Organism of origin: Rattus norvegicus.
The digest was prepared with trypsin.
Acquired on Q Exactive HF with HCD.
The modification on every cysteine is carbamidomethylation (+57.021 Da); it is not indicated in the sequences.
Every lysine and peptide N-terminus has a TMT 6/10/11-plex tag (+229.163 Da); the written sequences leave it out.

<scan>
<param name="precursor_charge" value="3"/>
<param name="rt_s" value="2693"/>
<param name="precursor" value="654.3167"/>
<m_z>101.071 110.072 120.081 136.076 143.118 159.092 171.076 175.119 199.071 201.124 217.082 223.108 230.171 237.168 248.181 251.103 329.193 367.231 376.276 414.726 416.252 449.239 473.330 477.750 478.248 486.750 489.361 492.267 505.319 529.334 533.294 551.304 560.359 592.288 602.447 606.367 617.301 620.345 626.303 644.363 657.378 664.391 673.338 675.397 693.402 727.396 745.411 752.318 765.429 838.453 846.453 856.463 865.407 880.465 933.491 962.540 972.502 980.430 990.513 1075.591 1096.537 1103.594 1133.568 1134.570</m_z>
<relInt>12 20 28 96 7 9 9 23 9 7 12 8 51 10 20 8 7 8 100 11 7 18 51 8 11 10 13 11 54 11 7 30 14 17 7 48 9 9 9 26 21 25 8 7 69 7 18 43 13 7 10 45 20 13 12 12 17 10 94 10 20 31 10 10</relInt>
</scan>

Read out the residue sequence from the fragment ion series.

The precursor at m/z 654.3167 with charge 3+ has a neutral mass of 1959.928 Da.

Reading from the C-terminal end, the y series starts at water plus a proton (19.018):
y1 175.119: +156.101 = R
y ion 478.248: +303.129 = tentatively M(+15.99) + R, order unknown
y ion 592.288: +114.040 = N
y ion 752.318: +160.030 = C(+57.02)
y ion 865.407: +113.089 = L/I
y ion 980.430: +115.023 = D
Taking the last y ion from MH+ leaves 980.51 = an unassigned stretch

b ladder (N-terminus first), start = proton (1.007):
b ion 551.304: +550.297 = an unassigned stretch
b ion 664.391: +113.087 = L/I
b ion 765.429: +101.038 = T
b ion 880.465: +115.036 = D
b ion 1096.537: +216.072 = tentatively D + T, or E + S, order unknown

Between the cleavages of b 880.465 and y 980.430, by the precursor mass: 101.05 = T

What the steps support is [gap 550.297]LTDTDLCN[gap 303.129]R; they leave the rest open. I and L are not distinguished.

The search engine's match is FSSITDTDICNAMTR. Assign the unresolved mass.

[+229.1629]-FSS weighs 550.295, for the gap of 550.297.
AMT weighs 303.125, for the gap of 303.129.
The peptide's calculated mass is 1959.923 Da.

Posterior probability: 99%
Ion assignments:
- whole tag, 230.171
- y6, 752.318
- b3, 551.304
- immonium F, 120.081
- b4, 664.391
- y1, 175.119
- b8, 1096.537
- y7, 865.407
- y5, 592.288
- b6, 880.465
- b5, 765.429
- y4, 478.248
- y8, 980.430
- b3-H2O, 533.294